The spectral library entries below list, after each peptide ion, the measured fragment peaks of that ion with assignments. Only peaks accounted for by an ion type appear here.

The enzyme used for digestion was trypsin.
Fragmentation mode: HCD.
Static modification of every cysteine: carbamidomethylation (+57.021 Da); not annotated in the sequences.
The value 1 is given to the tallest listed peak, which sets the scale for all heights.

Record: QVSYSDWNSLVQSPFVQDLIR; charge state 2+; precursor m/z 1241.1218
159.092 0.066 <imm(W)> / 175.119 0.238 <y1+> / 200.139 0.155 <a2+> / 228.134 0.072 <b2+> / 288.203 0.054 <y2+> /
297.156 0.200 <b3-H2O+> / 315.168 0.141 <b3+> / 401.287 0.372 <y3+> / 453.162 0.056 <internal SYSD> / 460.218 0.067 <b4-H2O+> /
461.204 0.077 <b4-NH3+> / 503.190 0.049 <internal SDWN> / 516.314 0.155 <y4+> / 644.371 0.333 <y5+> / 662.278 0.162 <b6-H2O+> /
663.268 0.186 <b6-NH3+> / 743.443 0.156 <y6+> / 848.361 0.057 <b7-H2O+> / 849.348 0.063 <b7-NH3+> / 987.560 1.000 <y8+> /
1050.413 0.051 <b9-NH3+> / 1074.599 0.911 <y9+> / 1184.638 0.076 <y10-H2O+> / 1185.625 0.316 <y10-NH3+> / 1202.650 0.893 <y10+> /
1232.122 0.064 <precursor-H2O++> / 1301.725 0.859 <y11+> / 1414.806 0.416 <y12+> / 1501.838 0.493 <y13+> / 1615.885 0.367 <y14+> /
1801.933 0.216 <y15+> / 2004.027 0.067 <y17+> / 2254.090 0.129 <y19+>
Confidence: confident, 99%

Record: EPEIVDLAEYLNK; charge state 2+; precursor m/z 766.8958
147.113 0.100 <y1+> / 199.108 0.100 <a2+> / 201.087 0.049 <internal AE> / 201.123 0.069 <internal DL-CO> / 209.092 0.333 <b2-H2O+> /
215.139 0.286 <internal EI-CO> / 227.102 0.127 <b2+> / 229.118 0.066 <internal DL> / 243.133 0.098 <internal EI> / 244.130 0.079 <y2-NH3+> /
249.160 0.081 <internal YL-CO> / 261.155 0.396 <y2+> / 277.155 0.063 <internal YL> / 300.155 0.076 <internal DLA> / 314.171 0.030 <internal LAE> /
328.187 0.064 <internal IVD> / 338.134 1.000 <b3-H2O+> / 356.145 0.092 <b3+> / 364.150 0.122 <internal AEY> / 374.240 0.203 <y3+> /
429.198 0.160 <internal DLAE> / 451.218 0.451 <b4-H2O+> / 477.237 0.076 <internal LAEY> / 537.304 0.338 <y4+> / 550.289 0.163 <b5-H2O+> /
665.313 0.134 <b6-H2O+> / 666.344 0.203 <y5+> / 737.381 0.351 <y6+> / 850.467 0.265 <y7+> / 948.473 0.056 <y8-NH3+> /
965.494 0.705 <y8+> / 1047.544 0.048 <y9-NH3+> / 1064.560 0.702 <y9+> / 1177.641 0.095 <y10+> / 1306.689 0.074 <y11+>
Confidence: confident, 99%

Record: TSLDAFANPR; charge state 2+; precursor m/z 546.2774
161.092 0.252 <a2+> / 171.076 0.093 <b2-H2O+> / 173.128 0.125 <internal SL-CO> / 175.119 0.032 <y1+> / 183.113 0.016 <internal SL-H2O> /
187.070 0.013 <internal DA> / 189.087 0.295 <b2+> / 191.118 0.022 <internal AF-CO> / 201.123 0.084 <internal SL> / 219.111 0.025 <internal AF> /
229.118 0.121 <internal LD> / 255.145 0.177 <y2-NH3+> / 272.171 0.162 <y2+> / 284.159 0.098 <b3-H2O+> / 300.156 0.019 <internal LDA> /
316.150 0.030 <internal SLD> / 334.137 0.022 <internal DAF> / 369.187 0.087 <y3-NH3+> / 386.210 0.106 <y3+> / 399.187 0.022 <b4-H2O+> /
405.177 0.019 <internal DAFA> / 417.197 0.027 <b4+> / 457.251 0.348 <y4+> / 470.225 0.026 <b5-H2O+> / 604.320 0.542 <y5+> /
675.356 0.693 <y6+> / 790.383 1.000 <y7+> / 903.464 0.373 <y8+> / 990.500 0.077 <y9+>
Confidence: confident, 99%

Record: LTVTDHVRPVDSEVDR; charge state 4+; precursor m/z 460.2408
173.128 0.794 <internal TV-CO> / 175.119 0.331 <y1+> / 183.113 0.082 <internal TV-H2O> / 187.144 0.182 <a2+> / 197.128 0.097 <b2-H2O+> /
201.123 0.199 <internal TV> / 209.139 0.050 <internal HV-CO> / 215.138 0.096 <b2+> / 237.134 0.057 <internal HV> / 290.146 0.055 <y2+> /
354.141 0.068 <internal TDH> / 389.214 0.199 <y3+> / 436.892 0.223 <y11+++> / 475.233 0.083 <y12+++> / 508.918 0.230 <y13+++> /
518.254 0.053 <y4+> / 527.759 0.065 <y9-H2O++> / 536.770 0.120 <y9++> / 541.940 0.151 <y14+++> / 575.623 0.118 <y15+++> /
586.305 0.264 <y10++> / 605.286 0.263 <y5+> / 645.838 0.054 <y11-H2O++> / 654.835 0.526 <y11++> / 712.348 0.301 <y12++> /
720.318 0.060 <y6+> / 753.866 0.105 <y13-H2O++> / 754.364 0.141 <y13-NH3++> / 762.872 1.000 <y13++> / 812.409 0.054 <y14++> /
916.431 0.131 <y8+>
Confidence: confident, 99%